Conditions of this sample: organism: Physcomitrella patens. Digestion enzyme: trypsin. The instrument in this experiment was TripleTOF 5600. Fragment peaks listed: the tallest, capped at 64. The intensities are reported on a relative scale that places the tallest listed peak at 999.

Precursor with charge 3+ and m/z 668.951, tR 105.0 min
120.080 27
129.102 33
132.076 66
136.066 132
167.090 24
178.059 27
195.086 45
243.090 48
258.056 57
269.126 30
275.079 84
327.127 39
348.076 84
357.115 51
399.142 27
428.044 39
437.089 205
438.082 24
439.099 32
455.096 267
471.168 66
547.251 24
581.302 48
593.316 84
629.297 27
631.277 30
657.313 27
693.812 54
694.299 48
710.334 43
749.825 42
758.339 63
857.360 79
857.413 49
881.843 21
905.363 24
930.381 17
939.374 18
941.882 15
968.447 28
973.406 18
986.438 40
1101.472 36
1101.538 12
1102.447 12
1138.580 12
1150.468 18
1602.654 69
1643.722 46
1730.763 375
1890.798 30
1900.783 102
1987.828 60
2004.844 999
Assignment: NC(cam)SQEERDEFERYDK - near certain, 99%
Theoretical neutral mass: 2003.8279 Da; Share of listed intensity explained: 28%; Bonds covered: 10 of 14; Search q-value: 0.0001; Observed mass: 2003.831 Da; Order taken from the database: D8-E9, R12-K15
What each peak is: imm. F 120.080, y1-H2O 129.102, b2-NH3 258.056, b2 275.079, y4 581.302, y9^2+ 629.297, y10^2+ 693.812, y5 710.334, y11-NH3^2+ 749.825, y11^2+ 758.339, y13-NH3^2+ 857.360, y6 857.413, y7-H2O 968.447, y8 1101.472, y12 1643.722, y13 1730.763, y14 1890.798